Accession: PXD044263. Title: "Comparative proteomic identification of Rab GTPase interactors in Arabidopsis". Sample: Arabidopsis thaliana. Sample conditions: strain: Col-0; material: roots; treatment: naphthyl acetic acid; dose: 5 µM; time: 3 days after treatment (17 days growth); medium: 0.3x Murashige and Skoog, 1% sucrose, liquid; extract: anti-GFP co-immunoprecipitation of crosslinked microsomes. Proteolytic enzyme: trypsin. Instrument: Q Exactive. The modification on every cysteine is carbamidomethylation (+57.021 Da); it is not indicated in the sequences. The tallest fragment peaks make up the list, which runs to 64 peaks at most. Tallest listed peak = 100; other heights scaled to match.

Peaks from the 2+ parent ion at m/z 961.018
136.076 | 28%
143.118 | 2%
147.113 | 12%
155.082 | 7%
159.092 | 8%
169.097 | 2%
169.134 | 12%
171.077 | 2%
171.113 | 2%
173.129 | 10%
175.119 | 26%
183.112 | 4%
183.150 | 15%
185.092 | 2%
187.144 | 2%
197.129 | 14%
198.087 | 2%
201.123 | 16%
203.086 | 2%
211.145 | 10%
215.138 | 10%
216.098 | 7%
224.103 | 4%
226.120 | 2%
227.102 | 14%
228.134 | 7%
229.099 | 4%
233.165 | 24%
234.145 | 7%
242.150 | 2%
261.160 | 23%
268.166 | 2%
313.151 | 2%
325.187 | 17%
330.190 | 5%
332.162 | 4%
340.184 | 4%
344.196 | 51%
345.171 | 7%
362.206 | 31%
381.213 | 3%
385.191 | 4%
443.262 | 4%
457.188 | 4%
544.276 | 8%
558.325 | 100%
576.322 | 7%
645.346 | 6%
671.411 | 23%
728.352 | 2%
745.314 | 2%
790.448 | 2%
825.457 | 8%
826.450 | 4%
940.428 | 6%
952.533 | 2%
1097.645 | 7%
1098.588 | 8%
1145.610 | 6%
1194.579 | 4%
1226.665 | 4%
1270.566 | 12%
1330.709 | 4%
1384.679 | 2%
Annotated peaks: 147.113 y1, 234.145 y2, 558.325 y5, 671.411 y6, 261.160 b2, 362.206 b3, 344.196 b3-H2O, 443.262 b4-H2O, 645.346 b6-H2O, 233.165 a2, 169.134 internal PV-CO, 173.129 internal TV-CO, 183.112 internal TV-H2O, 183.150 internal LP-CO, 187.144 internal LT-CO, 197.129 internal PV, 198.087 internal NT-H2O, 201.123 internal TV, 203.086 internal MA, 211.145 internal LP, 215.138 internal LT, 216.098 internal NT, 228.134 internal VQ, 325.187 internal PVQ, 332.162 internal TVM
Ranked matches:
  FLTVMAICNTVLPVQSK 0.45
  FLTVMAICNTVIPVQSK 0.45
  another sequence or form 0.10
The I/L forms fit the peaks equally well.